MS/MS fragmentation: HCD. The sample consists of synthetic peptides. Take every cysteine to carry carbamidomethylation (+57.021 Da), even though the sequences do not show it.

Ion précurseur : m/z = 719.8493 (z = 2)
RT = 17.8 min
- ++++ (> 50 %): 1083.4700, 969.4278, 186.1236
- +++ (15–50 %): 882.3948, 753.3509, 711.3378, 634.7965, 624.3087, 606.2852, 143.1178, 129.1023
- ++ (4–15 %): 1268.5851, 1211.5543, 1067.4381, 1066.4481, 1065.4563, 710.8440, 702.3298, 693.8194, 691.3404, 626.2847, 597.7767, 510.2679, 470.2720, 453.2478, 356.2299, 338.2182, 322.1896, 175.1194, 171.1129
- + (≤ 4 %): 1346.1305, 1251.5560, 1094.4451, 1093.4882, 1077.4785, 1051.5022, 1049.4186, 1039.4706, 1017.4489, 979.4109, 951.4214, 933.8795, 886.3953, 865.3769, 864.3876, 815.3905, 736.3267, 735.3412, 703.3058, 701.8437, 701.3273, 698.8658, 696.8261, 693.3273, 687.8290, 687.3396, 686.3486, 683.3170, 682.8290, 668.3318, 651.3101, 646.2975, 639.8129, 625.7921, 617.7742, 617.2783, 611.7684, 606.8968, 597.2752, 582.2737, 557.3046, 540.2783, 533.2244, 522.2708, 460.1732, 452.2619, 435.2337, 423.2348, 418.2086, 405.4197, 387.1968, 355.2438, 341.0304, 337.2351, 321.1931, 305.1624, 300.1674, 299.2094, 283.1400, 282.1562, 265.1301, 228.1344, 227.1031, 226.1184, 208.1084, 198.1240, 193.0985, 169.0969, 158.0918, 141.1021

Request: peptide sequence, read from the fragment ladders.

Precursor at m/z 719.8493 and 2+, hence neutral mass 1437.684 Da.

Reading the y ions from the C-terminus, with water plus a proton (19.018) as the start:
y1 175.1194: +156.1016 = R
y2 322.1896: +147.0702 = F
y3 423.2348: +101.0452 = T
y4 510.2679: +87.0331 = S
y5 624.3087: +114.0408 = N
y6 753.3509: +129.0422 = E
y7 882.3948: +129.0439 = E
y8 969.4278: +87.0330 = S
y9 1083.4700: +114.0422 = N
y11 1268.5851: +185.1151 = a gap that could be G + K
Final y -> MH+: 170.11 = a gap that could be A + V, or G + L/I

The b series goes from the N-terminus, and its starting value is a proton (1.007):
b2 171.1129: +170.1056 = a gap that could be A + V, or G + L/I
b3 228.1344: +57.0215 = G
b4 356.2299: +128.0955 = K
b5 470.2720: +114.0421 = N
b6 557.3046: +87.0326 = S
b7 686.3486: +129.0440 = E
b8 815.3905: +129.0419 = E

These steps get as far as [170.1056 Da]GKNSEENSTFR, leaving the gaps open.

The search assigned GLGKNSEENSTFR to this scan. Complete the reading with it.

170.1056: GL, 170.106 by calculation
Whole peptide: calculated 1437.685 Da, measured 1437.684.

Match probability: 0.99
Peak identities:
a2 143.12
y1-NH3 158.09
b2 171.11
y1 175.12
internal-GK 186.12
b3 228.13
internal-LGK 299.21
internal-GKN 300.17
y2-NH3 305.16
y2 322.19
b4-H2O 338.22
b4 356.23
internal-GKNS 387.20
y3 423.23
b5-H2O 452.26
b5-NH3 453.25
b5 470.27
y4 510.27
b6-NH3 540.28
b6 557.30
y10-H2O(2+) 597.28
y10-NH3(2+) 597.78
y10(2+) 606.29
y5 624.31
y11-H2O(2+) 625.79
y11-NH3(2+) 626.28
y11(2+) 634.80
b7-H2O 668.33
y12-NH3(2+) 682.83
b7 686.35
y12(2+) 691.34
precursor-H2O(2+) 710.84
precursor-NH3(2+) 711.34
y6-H2O 735.34
y6-NH3 736.33
y6 753.35
b8 815.39
y7-H2O 864.39
y7-NH3 865.38
y7 882.39
y8-H2O 951.42
y8 969.43
y9-H2O 1065.46
y9-NH3 1066.45
y9 1083.47
y11-NH3 1251.56
y11 1268.59